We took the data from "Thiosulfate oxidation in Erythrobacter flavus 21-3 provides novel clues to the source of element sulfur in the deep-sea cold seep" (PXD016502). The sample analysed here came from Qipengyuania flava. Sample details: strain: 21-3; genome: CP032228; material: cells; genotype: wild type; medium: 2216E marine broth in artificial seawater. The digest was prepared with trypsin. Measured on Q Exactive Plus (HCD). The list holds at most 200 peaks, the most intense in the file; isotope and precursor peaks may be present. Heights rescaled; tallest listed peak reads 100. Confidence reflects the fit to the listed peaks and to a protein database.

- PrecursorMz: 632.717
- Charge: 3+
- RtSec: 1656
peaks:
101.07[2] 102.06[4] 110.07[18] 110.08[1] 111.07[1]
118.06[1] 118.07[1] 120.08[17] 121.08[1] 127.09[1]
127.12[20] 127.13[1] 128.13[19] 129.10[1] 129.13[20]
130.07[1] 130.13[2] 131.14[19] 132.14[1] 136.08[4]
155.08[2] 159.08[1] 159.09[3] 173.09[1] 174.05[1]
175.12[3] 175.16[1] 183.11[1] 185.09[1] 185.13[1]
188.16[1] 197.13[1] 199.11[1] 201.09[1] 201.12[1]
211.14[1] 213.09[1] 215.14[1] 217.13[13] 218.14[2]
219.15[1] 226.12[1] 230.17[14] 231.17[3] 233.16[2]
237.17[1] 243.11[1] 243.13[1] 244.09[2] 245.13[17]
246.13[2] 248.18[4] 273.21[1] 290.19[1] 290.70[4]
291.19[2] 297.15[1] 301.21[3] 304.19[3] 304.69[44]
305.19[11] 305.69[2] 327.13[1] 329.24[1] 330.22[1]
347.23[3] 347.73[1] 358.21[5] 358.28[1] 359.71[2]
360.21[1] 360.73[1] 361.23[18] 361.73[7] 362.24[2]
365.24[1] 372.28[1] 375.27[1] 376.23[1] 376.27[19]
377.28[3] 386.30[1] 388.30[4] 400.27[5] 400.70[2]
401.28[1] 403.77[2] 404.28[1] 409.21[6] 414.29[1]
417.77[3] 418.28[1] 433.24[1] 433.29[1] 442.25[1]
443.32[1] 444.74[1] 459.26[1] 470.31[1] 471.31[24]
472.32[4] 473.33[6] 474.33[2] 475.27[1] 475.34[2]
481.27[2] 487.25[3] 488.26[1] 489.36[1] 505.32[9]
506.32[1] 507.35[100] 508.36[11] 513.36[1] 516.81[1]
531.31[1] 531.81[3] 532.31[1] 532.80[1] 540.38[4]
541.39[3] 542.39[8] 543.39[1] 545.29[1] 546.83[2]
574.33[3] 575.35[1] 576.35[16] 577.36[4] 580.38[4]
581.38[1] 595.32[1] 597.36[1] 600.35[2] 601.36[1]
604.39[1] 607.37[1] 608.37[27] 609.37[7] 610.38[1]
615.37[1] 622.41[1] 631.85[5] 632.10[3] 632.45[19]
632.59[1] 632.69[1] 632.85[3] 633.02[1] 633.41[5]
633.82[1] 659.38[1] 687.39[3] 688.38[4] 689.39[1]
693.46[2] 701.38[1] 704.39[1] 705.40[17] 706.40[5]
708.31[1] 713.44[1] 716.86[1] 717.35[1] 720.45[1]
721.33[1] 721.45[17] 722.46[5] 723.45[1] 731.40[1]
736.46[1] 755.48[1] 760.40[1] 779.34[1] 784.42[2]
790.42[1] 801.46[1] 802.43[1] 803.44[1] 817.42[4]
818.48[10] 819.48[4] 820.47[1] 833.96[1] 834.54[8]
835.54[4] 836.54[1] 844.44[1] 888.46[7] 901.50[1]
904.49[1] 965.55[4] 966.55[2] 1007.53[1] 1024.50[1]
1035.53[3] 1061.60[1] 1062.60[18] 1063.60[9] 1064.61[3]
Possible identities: {"[TMT6plex]-AVAHLIPFIEAEK[TMT6plex]": "99%"}
Chemical formula: C84[13C]8H148N18[15N]2O22 | Calculated mass: 1895.1286 Da | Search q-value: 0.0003 | Order not fixed by the main ion series: none
Fragment ions:
| m/z | ion |
|---|---|
| 376.27 | y(1) |
| 505.32 | y(2) |
| 576.35 | y(3) |
| 705.40 | y(4) |
| 818.48 | y(5) |
| 965.55 | y(6) |
| 1062.60 | y(7) |
| 531.81 | y(7)++ |
| 301.21 | b(1) |
| 400.27 | b(2) |
| 471.31 | b(3) |
| 608.37 | b(4) |
| 304.69 | b(4)++ |
| 721.45 | b(5) |
| 361.23 | b(5)++ |
| 834.54 | b(6) |
| 417.77 | b(6)++ |
| 687.39 | y(4)-H2O |
| 801.46 | y(5)-NH3 |
| 273.21 | a(1) |
| 372.28 | a(2) |
| 443.32 | a(3) |
| 580.38 | a(4) |
| 693.46 | a(5) |
| 173.09 | int(EA-CO) |
| 201.09 | int(EA) |
| 211.14 | int(IP) |
| 215.14 | int(IE-CO) |
| 217.13 | int(PF-CO) |
| 243.13 | int(IE) |
| 245.13 | int(PF) |
| 358.21 | int(IPF) |
| 487.25 | int(PFIE) |
| 102.06 | Imm-E |
| 110.07 | Imm-H |
| 120.08 | Imm-F |
| 230.17 | cleaved tag |
| 127.12 | reporter ion |
| 127.13 | reporter ion |
| 128.13 | reporter ion |
| 129.13 | reporter ion |
| 130.13 | reporter ion |
| 131.14 | reporter ion |
| 111.07 | Imm-H iso1 |
| 121.08 | Imm-F iso1 |
| 132.14 | reporter ion iso1 |
| 218.14 | int(PF-CO) iso1 |
| 231.17 | cleaved tag iso1 |
| 246.13 | int(PF) iso1 |
| 305.19 | b(4)++ iso1 |
| 305.69 | b(4)++ iso2 |
| 361.73 | b(5)++ iso1 |
| 362.24 | b(5)++ iso2 |
| 377.28 | y(1) iso1 |
| 401.28 | b(2) iso1 |
| 418.28 | b(6)++ iso1 |
| 472.32 | b(3) iso1 |
| 488.26 | int(PFIE) iso1 |
| 506.32 | y(2) iso1 |
| 532.31 | y(7)++ iso1 |
| 532.80 | y(7)++ iso2 |
| 577.36 | y(3) iso1 |
| 581.38 | a(4) iso1 |
| 609.37 | b(4) iso1 |
| 610.38 | b(4) iso2 |
| 706.40 | y(4) iso1 |
| 722.46 | b(5) iso1 |
| 819.48 | y(5) iso1 |
| 835.54 | b(6) iso1 |
| 836.54 | b(6) iso2 |
| 966.55 | y(6) iso1 |
| 1063.60 | y(7) iso1 |
| 1064.61 | y(7) iso2 |